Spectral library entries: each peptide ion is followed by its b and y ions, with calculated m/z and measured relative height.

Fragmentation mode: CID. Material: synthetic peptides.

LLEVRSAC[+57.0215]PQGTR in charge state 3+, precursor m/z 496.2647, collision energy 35
    167.098 , 1 y(3)^2+
    175.119 , 6 y(1)
    227.175 , 104 b(2)
    276.167 , 2 y(2)
    279.653 , 68 y(5)^2+
    306.197 , 3 b(5)^2+
    333.188 , 19 y(3)
    349.713 , 4 b(6)^2+
    356.218 , 22 b(3)
    359.669 , 19 y(6)^2+
    385.232 , 20 b(7)^2+
    395.187 , 4 y(7)^2+
    438.703 , 5 y(8)^2+
    455.286 , 10 b(4)
    461.247 , 17 y(4)
    465.247 , 96 b(8)^2+
    513.774 , 3 b(9)^2+
    516.754 , 35 y(9)^2+
    558.299 , 117 y(5)
    566.288 , 103 y(10)^2+
    577.803 , 14 b(10)^2+
    606.314 , 7 b(11)^2+
    611.388 , 5 b(5)
    630.809 , 1000 y(11)^2+
    656.838 , 5 b(12)^2+
    687.351 , 84 y(12)^2+
    698.420 , 3 b(6)
    718.330 , 28 y(6)
    769.457 , 13 b(7)
    789.367 , 2 y(7)
    876.399 , 2 y(8)
    929.487 , 28 b(8)
    1131.569 , 1 y(10)

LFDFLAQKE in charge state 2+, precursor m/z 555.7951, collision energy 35
    261.160 , 245 b(2)
    276.155 , 224 y(2)
    376.187 , 214 b(3)
    404.214 , 120 y(3)
    425.719 , 13 y(7)^2+
    475.251 , 427 y(4)
    482.269 , 143 b(8)^2+
    499.253 , 44 y(8)^2+
    523.255 , 127 b(4)
    588.335 , 209 y(5)
    636.339 , 340 b(5)
    707.376 , 179 b(6)
    735.404 , 242 y(6)
    835.435 , 390 b(7)
    850.430 , 1000 y(7)
    963.530 , 300 b(8)
    997.499 , 73 y(8)

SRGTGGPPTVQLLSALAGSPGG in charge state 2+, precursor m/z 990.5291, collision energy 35
    317.146 , 35 y(4)
    374.167 , 74 y(5)
    402.210 , 58 b(4)
    445.204 , 167 y(6)
    459.231 , 240 b(5)
    516.253 , 171 b(6)
    519.770 , 24 b(11)^2+
    558.288 , 125 y(7)
    576.312 , 69 b(12)^2+
    613.305 , 86 b(7)
    629.325 , 94 y(8)
    676.370 , 110 b(14)^2+
    710.358 , 171 b(8)
    716.357 , 359 y(9)
    768.431 , 386 b(16)^2+
    803.949 , 373 b(17)^2+
    811.406 , 204 b(9)
    829.441 , 222 y(10)
    832.460 , 198 b(18)^2+
    875.976 , 1000 b(19)^2+
    910.474 , 484 b(10)
    924.502 , 606 b(20)^2+
    942.525 , 227 y(11)
    947.013 , 277 y(21)^2+
    953.013 , 289 b(21)^2+
    1038.533 , 178 b(11)
    1070.584 , 162 y(12)
    1151.617 , 286 b(12)
    1169.652 , 91 y(13)
    1264.701 , 701 b(13)
    1270.700 , 51 y(14)
    1351.733 , 215 b(14)
    1367.753 , 42 y(15)
    1422.770 , 346 b(15)
    1464.806 , 166 y(16)
    1521.827 , 315 y(17)
    1535.854 , 569 b(16)
    1578.849 , 35 y(18)
    1606.891 , 370 b(17)
    1663.913 , 158 b(18)
    1679.896 , 12 y(19)
    1736.918 , 57 y(20)
    1750.945 , 426 b(19)

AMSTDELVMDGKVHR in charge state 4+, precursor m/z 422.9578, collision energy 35
    175.119 , 225 y(1)
    180.452 , 1 y(4)^3+
    199.459 , 12 y(5)^3+
    203.085 , 128 b(2)
    206.127 , 5 y(3)^2+
    270.174 , 8 y(4)^2+
    281.482 , 73 y(7)^3+
    290.117 , 33 b(3)
    298.685 , 263 y(5)^2+
    312.178 , 40 y(2)
    314.504 , 205 y(8)^3+
    352.199 , 200 y(9)^3+
    356.198 , 254 y(6)^2+
    391.165 , 29 b(4)
    395.213 , 83 y(10)^3+
    411.246 , 199 y(3)
    433.556 , 29 y(11)^3+
    467.238 , 78 y(12)^3+
    471.253 , 1000 y(8)^2+
    496.249 , 47 y(13)^3+
    505.571 , 16 b(14)^3+
    506.192 , 77 b(5)
    527.795 , 204 y(9)^2+
    539.929 , 120 y(14)^3+
    592.316 , 74 y(10)^2+
    596.363 , 62 y(5)
    635.234 , 160 b(6)
    649.830 , 246 y(11)^2+
    689.323 , 5 b(13)^2+
    700.354 , 20 y(12)^2+
    711.390 , 25 y(6)
    743.870 , 13 y(13)^2+
    748.318 , 105 b(7)
    847.387 , 14 b(8)

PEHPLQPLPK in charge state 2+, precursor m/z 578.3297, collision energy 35
    227.103 , 33 b(2)
    244.166 , 164 y(2)
    348.226 , 9 y(6)^2+
    351.682 , 13 b(6)^2+
    357.250 , 17 y(3)
    364.162 , 255 b(3)
    396.753 , 92 y(7)^2+
    400.208 , 13 b(7)^2+
    454.302 , 151 y(4)
    456.751 , 239 b(8)^2+
    461.214 , 10 b(4)
    465.282 , 920 y(8)^2+
    505.277 , 40 b(9)^2+
    529.803 , 60 y(9)^2+
    574.298 , 2 b(5)
    695.445 , 63 y(6)
    702.357 , 114 b(6)
    792.498 , 1000 y(7)
    799.410 , 10 b(7)
    912.494 , 310 b(8)
    929.557 , 120 y(8)
    1009.547 , 18 b(9)
    1058.599 , 2 y(9)

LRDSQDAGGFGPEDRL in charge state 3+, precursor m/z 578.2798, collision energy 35
    193.113 , 1 b(3)^2+
    270.192 , 5 b(2)
    288.203 , 19 y(2)
    315.166 , 332 y(5)^2+
    343.677 , 406 y(6)^2+
    358.172 , 25 b(6)^2+
    385.219 , 81 b(3)
    393.691 , 89 b(7)^2+
    403.230 , 49 y(3)
    417.211 , 293 y(7)^2+
    422.201 , 58 b(8)^2+
    445.722 , 174 y(8)^2+
    450.712 , 124 b(9)^2+
    472.251 , 11 b(4)
    474.233 , 167 y(9)^2+
    524.246 , 938 b(10)^2+
    532.273 , 71 y(4)
    552.757 , 815 b(11)^2+
    567.265 , 32 y(11)^2+
    600.310 , 26 b(5)
    601.283 , 5 b(12)^2+
    629.325 , 678 y(5)
    631.294 , 23 y(12)^2+
    665.805 , 39 b(13)^2+
    686.347 , 1000 y(6)
    715.337 , 50 b(6)
    723.318 , 55 b(14)^2+
    732.323 , 4 y(14)^2+
    786.374 , 98 b(7)
    801.369 , 142 b(15)^2+
    810.374 , 15 y(15)^2+
    833.415 , 94 y(7)
    843.396 , 115 b(8)
    890.437 , 40 y(8)
    900.417 , 172 b(9)
    947.458 , 128 y(9)
    1018.495 , 4 y(10)
    1047.485 , 167 b(10)
    1104.507 , 90 b(11)
    1133.522 , 3 y(11)

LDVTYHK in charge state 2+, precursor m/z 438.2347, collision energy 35
    147.113 , 40 y(1)
    229.118 , 405 b(2)
    274.645 , 1 y(4)^2+
    284.172 , 44 y(2)
    324.179 , 412 y(5)^2+
    328.187 , 73 b(3)
    365.182 , 2 b(6)^2+
    381.693 , 197 y(6)^2+
    429.234 , 366 b(4)
    447.235 , 121 y(3)
    548.283 , 591 y(4)
    592.298 , 10 b(5)
    647.351 , 1000 y(5)
    729.357 , 121 b(6)
    762.378 , 298 y(6)

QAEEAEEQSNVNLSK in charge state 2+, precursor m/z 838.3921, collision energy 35
    234.145 , 13 y(2)
    329.146 , 97 b(3)
    347.229 , 164 y(3)
    445.241 , 13 y(8)^2+
    458.188 , 98 b(4)
    461.272 , 812 y(4)
    529.225 , 112 b(5)
    560.340 , 230 y(5)
    574.283 , 6 y(10)^2+
    609.802 , 18 y(11)^2+
    658.268 , 176 b(6)
    674.323 , 491 y(12)^2+
    674.383 , 491 y(6)
    738.844 , 120 y(13)^2+
    761.415 , 917 y(7)
    774.363 , 66 y(14)^2+
    787.310 , 243 b(7)
    889.474 , 661 y(8)
    915.369 , 265 b(8)
    1002.401 , 170 b(9)
    1018.516 , 1000 y(9)
    1116.444 , 76 b(10)
    1147.559 , 696 y(10)
    1215.512 , 378 b(11)
    1218.596 , 466 y(11)
    1329.555 , 141 b(12)
    1347.639 , 216 y(12)
    1442.639 , 275 b(13)
    1476.681 , 140 y(13)
    1529.671 , 76 b(14)
    1547.718 , 16 y(14)

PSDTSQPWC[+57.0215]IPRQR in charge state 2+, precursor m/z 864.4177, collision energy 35
    300.119 , 13 b(3)
    303.178 , 7 y(2)
    401.167 , 20 b(4)
    459.279 , 3 y(3)
    488.199 , 8 b(5)
    508.266 , 4 y(7)^2+
    556.331 , 78 y(4)
    556.793 , 78 y(8)^2+
    616.257 , 35 b(6)
    620.822 , 20 y(9)^2+
    664.338 , 26 y(10)^2+
    669.415 , 23 y(5)
    713.310 , 4 b(7)
    713.333 , 4 b(12)^2+
    714.862 , 1000 y(11)^2+
    772.375 , 61 y(12)^2+
    777.362 , 10 b(13)^2+
    815.891 , 22 y(13)^2+
    829.446 , 20 y(6)
    899.389 , 10 b(8)
    1015.525 , 3 y(7)
    1059.420 , 8 b(9)
    1112.578 , 59 y(8)
    1172.504 , 15 b(10)
    1240.637 , 3 y(9)
    1269.557 , 2 b(11)
    1327.669 , 2 y(10)
    1425.658 , 14 b(12)
    1428.716 , 1 y(11)
    1543.743 , 1 y(12)
    1553.717 , 31 b(13)
    1630.775 , 1 y(13)

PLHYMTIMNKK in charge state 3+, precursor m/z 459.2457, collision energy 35
    138.108 , 5 y(2)^2+
    147.113 , 35 y(1)
    195.129 , 4 y(3)^2+
    211.144 , 78 b(2)
    256.137 , 29 b(4)^2+
    260.649 , 56 y(4)^2+
    275.208 , 21 y(2)
    317.191 , 96 y(5)^2+
    321.657 , 53 b(5)^2+
    348.203 , 110 b(3)
    367.715 , 121 y(6)^2+
    372.181 , 169 b(6)^2+
    389.251 , 321 y(3)
    428.723 , 72 b(7)^2+
    433.235 , 79 y(7)^2+
    494.243 , 13 b(8)^2+
    511.266 , 140 b(4)
    514.767 , 96 y(8)^2+
    520.291 , 510 y(4)
    551.265 , 56 b(9)^2+
    583.296 , 1000 y(9)^2+
    615.312 , 101 b(10)^2+
    633.375 , 378 y(5)
    639.839 , 271 y(10)^2+
    642.307 , 96 b(5)
    734.423 , 194 y(6)
    743.354 , 153 b(6)
    856.439 , 42 b(7)
    865.463 , 36 y(7)
    987.479 , 11 b(8)
    1028.527 , 15 y(8)
    1101.522 , 4 b(9)

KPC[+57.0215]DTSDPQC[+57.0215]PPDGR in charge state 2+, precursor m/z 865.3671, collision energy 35
    347.167 , 6 y(3)
    386.186 , 5 b(3)
    444.220 , 9 y(4)
    451.190 , 1 b(8)^2+
    501.213 , 33 b(4)
    541.273 , 110 y(5)
    602.260 , 11 b(5)
    615.264 , 2 y(11)^2+
    689.292 , 10 b(6)
    701.304 , 23 y(6)
    749.800 , 4 b(13)^2+
    752.793 , 3 y(13)^2+
    778.311 , 2 b(14)^2+
    801.320 , 52 y(14)^2+
    804.319 , 724 b(7)
    829.362 , 6 y(7)
    901.372 , 4 b(8)
    926.415 , 1000 y(8)
    1029.431 , 16 b(9)
    1041.442 , 8 y(9)
    1128.474 , 25 y(10)
    1189.461 , 90 b(10)
    1229.521 , 60 y(11)
    1286.514 , 15 b(11)
    1344.548 , 41 y(12)
    1383.567 , 1 b(12)
    1498.594 , 98 b(13)
    1504.579 , 41 y(13)
    1555.615 , 3 b(14)
    1601.632 , 12 y(14)